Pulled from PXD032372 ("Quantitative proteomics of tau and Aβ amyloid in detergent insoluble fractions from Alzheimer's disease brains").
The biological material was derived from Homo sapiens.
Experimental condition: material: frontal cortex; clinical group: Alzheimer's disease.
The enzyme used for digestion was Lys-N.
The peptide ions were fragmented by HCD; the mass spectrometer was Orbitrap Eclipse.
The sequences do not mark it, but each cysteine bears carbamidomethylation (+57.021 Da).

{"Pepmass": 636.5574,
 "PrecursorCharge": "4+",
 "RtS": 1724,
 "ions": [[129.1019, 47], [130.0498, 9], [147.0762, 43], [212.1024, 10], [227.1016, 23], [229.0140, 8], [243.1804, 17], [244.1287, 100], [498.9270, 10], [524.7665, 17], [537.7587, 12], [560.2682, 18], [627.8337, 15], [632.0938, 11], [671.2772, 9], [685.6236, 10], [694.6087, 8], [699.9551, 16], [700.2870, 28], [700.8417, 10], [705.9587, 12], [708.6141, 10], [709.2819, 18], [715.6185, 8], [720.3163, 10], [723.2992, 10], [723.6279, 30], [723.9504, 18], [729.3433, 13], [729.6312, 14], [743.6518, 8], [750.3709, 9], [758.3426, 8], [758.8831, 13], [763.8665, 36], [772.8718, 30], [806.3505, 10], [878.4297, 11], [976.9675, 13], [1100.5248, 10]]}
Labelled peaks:
- 700.8417: b(12)++
- 772.8718: b(14)++
- 878.4297: b(16)++
- 763.8665: b(14)-H2O++
- 976.9675: b(19)-H2O++
Top hit: KRANRTEENVSDGSPNAGSVEQTP - 60%; else anything else - 40%
Measured neutral mass: 2542.200 Da